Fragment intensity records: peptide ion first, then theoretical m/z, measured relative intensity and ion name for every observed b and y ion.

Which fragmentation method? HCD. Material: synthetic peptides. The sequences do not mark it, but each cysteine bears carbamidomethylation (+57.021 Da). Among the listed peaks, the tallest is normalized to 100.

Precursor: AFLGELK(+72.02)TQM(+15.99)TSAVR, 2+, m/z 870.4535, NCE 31
m=175.119 i=91 (y1)
m=219.113 i=83 (b2)
m=274.187 i=22 (y2)
m=332.197 i=20 (b3)
m=345.224 i=30 (y3)
m=389.218 i=21 (b4)
m=432.257 i=29 (y4)
m=518.261 i=17 (b5)
m=533.304 i=45 (y5)
m=555.285 i=34 (y9²⁺)
m=611.827 i=10 (y10²⁺)
m=631.345 i=11 (b6)
m=680.340 i=30 (y6)
m=698.345 i=7 (b12²⁺)
m=761.401 i=4 (y13²⁺)
m=783.398 i=6 (b14²⁺)
m=808.398 i=46 (y7)
m=831.461 i=8 (b7)
m=909.446 i=100 (y8)
m=932.509 i=7 (b8)
m=1109.562 i=59 (y9)
m=1207.603 i=10 (b10)
m=1222.646 i=31 (y10)
m=1351.689 i=6 (y11)
m=1408.710 i=20 (y12)
m=1521.794 i=4 (y13)

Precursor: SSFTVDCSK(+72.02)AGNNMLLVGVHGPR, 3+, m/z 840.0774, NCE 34
m=175.071 i=12 (b2)
m=175.119 i=11 (y1)
m=233.630 i=4 (y4²⁺)
m=272.172 i=13 (y2)
m=311.675 i=3 (y6²⁺)
m=322.140 i=9 (b3)
m=329.193 i=36 (y3)
m=361.209 i=4 (y7²⁺)
m=417.751 i=3 (y8²⁺)
m=423.187 i=20 (b4)
m=466.252 i=38 (y4)
m=474.293 i=2 (y9²⁺)
m=522.256 i=3 (b5)
m=539.813 i=1 (y10²⁺)
m=565.320 i=10 (y5)
m=622.342 i=100 (y6)
m=637.283 i=1 (b6)
m=682.367 i=5 (y13²⁺)
m=717.885 i=6 (y14²⁺)
m=721.410 i=68 (y7)
m=817.943 i=6 (y15²⁺)
m=834.494 i=73 (y8)
m=861.459 i=8 (y16²⁺)
m=899.411 i=3 (b16²⁺)
m=947.578 i=51 (y9)
m=1078.619 i=21 (y10)
m=1192.662 i=19 (y11)
m=1306.705 i=9 (y12)
m=1363.726 i=47 (y13)
m=1434.763 i=33 (y14)
m=1634.880 i=4 (y15)

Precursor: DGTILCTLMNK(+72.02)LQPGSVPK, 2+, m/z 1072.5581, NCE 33
m=147.113 i=13 (y1)
m=244.166 i=59 (y2)
m=274.103 i=25 (b3)
m=343.234 i=8 (y3)
m=387.187 i=12 (b4)
m=500.271 i=9 (b5)
m=584.340 i=100 (y6)
m=660.302 i=5 (b6)
m=712.399 i=7 (y7)
m=825.483 i=10 (y8)
m=874.434 i=5 (b8)
m=1025.599 i=8 (y9)
m=1139.642 i=14 (y10)
m=1270.682 i=20 (y11)
m=1383.766 i=8 (y12)
m=1484.814 i=8 (y13)

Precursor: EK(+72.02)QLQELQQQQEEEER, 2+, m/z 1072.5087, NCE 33
m=175.119 i=54 (y1)
m=304.162 i=24 (y2)
m=330.166 i=57 (b2)
m=433.204 i=34 (y3)
m=458.225 i=47 (b3)
m=562.247 i=33 (y4)
m=691.289 i=33 (y5)
m=819.348 i=36 (y6)
m=947.406 i=40 (y7)
m=1075.465 i=62 (y8)
m=1203.524 i=77 (y9)
m=1316.608 i=85 (y10)
m=1445.650 i=100 (y11)
m=1573.709 i=56 (y12)
m=1686.793 i=52 (y13)

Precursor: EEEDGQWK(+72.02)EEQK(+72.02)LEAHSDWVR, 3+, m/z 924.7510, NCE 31
m=175.119 i=81 (y1)
m=259.092 i=63 (b2)
m=274.187 i=6 (y2)
m=388.135 i=10 (b3)
m=400.196 i=16 (y6²⁺)
m=435.714 i=8 (y7²⁺)
m=460.267 i=100 (y3)
m=500.236 i=18 (y8²⁺)
m=503.162 i=10 (b4)
m=556.778 i=9 (y9²⁺)
m=560.183 i=3 (b5)
m=575.294 i=29 (y4)
m=656.836 i=11 (y10²⁺)
m=662.326 i=64 (y5)
m=688.242 i=5 (b6)
m=720.865 i=11 (y11²⁺)
m=785.386 i=62 (y12²⁺)
m=799.385 i=64 (y6)
m=849.908 i=90 (y13²⁺)
m=870.422 i=62 (y7)
m=874.321 i=14 (b7)
m=949.966 i=66 (y14²⁺)
m=999.464 i=78 (y8)
m=1043.005 i=80 (y15²⁺)
m=1107.035 i=5 (y16²⁺)
m=1112.548 i=23 (y9)
m=1135.545 i=12 (y17²⁺)
m=1193.059 i=13 (y18²⁺)
m=1203.480 i=16 (b9)
m=1257.580 i=5 (y19²⁺)
m=1312.664 i=45 (y10)
m=1332.523 i=2 (b10)
m=1440.723 i=7 (y11)
m=1569.766 i=13 (y12)
m=1698.808 i=3 (y13)
m=1898.924 i=5 (y14)

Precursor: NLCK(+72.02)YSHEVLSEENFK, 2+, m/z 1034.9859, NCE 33
m=147.113 i=81 (y1)
m=228.134 i=81 (b2)
m=294.181 i=96 (y2)
m=408.224 i=80 (y3)
m=537.267 i=60 (y4)
m=666.309 i=31 (y5)
m=753.341 i=100 (y6)
m=866.425 i=86 (y7)
m=965.494 i=50 (y8)
m=1094.536 i=45 (y9)
m=1231.595 i=65 (y10)
m=1318.627 i=99 (y11)
m=1481.691 i=56 (y12)
m=1681.807 i=24 (y13)

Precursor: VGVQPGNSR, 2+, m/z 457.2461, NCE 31
m=157.097 i=17 (b2)
m=175.119 i=9 (y1)
m=217.111 i=1 (y4²⁺)
m=256.166 i=12 (b3)
m=262.151 i=4 (y2)
m=265.638 i=5 (y5²⁺)
m=329.667 i=1 (y6²⁺)
m=379.201 i=1 (y7²⁺)
m=384.224 i=6 (b4)
m=407.712 i=1 (y8²⁺)
m=433.215 i=9 (y4)
m=481.277 i=1 (b5)
m=530.268 i=100 (y5)
m=538.298 i=1 (b6)
m=658.327 i=22 (y6)
m=739.373 i=1 (b8)
m=757.395 i=3 (y7)
m=814.417 i=12 (y8)

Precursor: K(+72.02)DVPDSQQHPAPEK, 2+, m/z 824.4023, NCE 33
m=147.113 i=46 (y1)
m=276.155 i=16 (y2)
m=316.150 i=85 (b2)
m=373.208 i=45 (y3)
m=415.219 i=64 (b3)
m=541.298 i=38 (y5)
m=617.297 i=30 (y11²⁺)
m=1136.533 i=18 (y10)
m=1233.586 i=100 (y11)

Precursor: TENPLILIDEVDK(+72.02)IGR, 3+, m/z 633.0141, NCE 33
m=175.119 i=33 (y1)
m=231.098 i=18 (b2)
m=232.140 i=36 (y2)
m=330.687 i=2 (y5²⁺)
m=345.140 i=17 (b3)
m=345.224 i=33 (y3)
m=380.222 i=4 (y6²⁺)
m=442.193 i=10 (b4)
m=545.341 i=42 (y4)
m=555.277 i=25 (b5)
m=660.367 i=99 (y5)
m=668.361 i=34 (b6)
m=759.436 i=47 (y6)
m=781.445 i=18 (b7)
m=888.479 i=32 (y7)
m=894.529 i=2 (b8)
m=1003.505 i=100 (y8)
m=1116.589 i=29 (y9)
m=1229.674 i=14 (y10)
m=1342.758 i=4 (y11)

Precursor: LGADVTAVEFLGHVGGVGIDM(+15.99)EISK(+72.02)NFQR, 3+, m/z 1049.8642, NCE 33
m=171.113 i=58 (b2)
m=175.119 i=27 (y1)
m=242.150 i=24 (b3)
m=303.178 i=11 (y2)
m=357.177 i=100 (b4)
m=450.246 i=18 (y3)
m=456.245 i=21 (b5)
m=557.293 i=9 (b6)
m=564.289 i=28 (y4)
m=628.330 i=13 (b7)
m=727.398 i=6 (b8)
m=764.405 i=28 (y5)
m=851.437 i=72 (y6)
m=856.441 i=15 (b9)
m=954.497 i=21 (b20²⁺)
m=964.521 i=32 (y7)
m=987.989 i=15 (y17²⁺)
m=1003.509 i=5 (b10)
m=1016.499 i=13 (y18²⁺)
m=1073.042 i=12 (y19²⁺)
m=1093.564 i=22 (y8)
m=1146.576 i=8 (y20²⁺)
m=1211.097 i=15 (y21²⁺)
m=1240.599 i=22 (y9)
m=1260.631 i=10 (y22²⁺)
m=1292.652 i=15 (b25²⁺)
m=1296.150 i=17 (y23²⁺)
m=1310.674 i=6 (b13)
m=1346.674 i=28 (y24²⁺)
m=1355.626 i=18 (y10)
m=1409.742 i=5 (b14)
m=1453.721 i=5 (y26²⁺)
m=1468.710 i=7 (y11)
m=1517.751 i=4 (y28²⁺)
m=1525.732 i=30 (y12)
m=1738.843 i=33 (y15)
m=1837.911 i=12 (y16)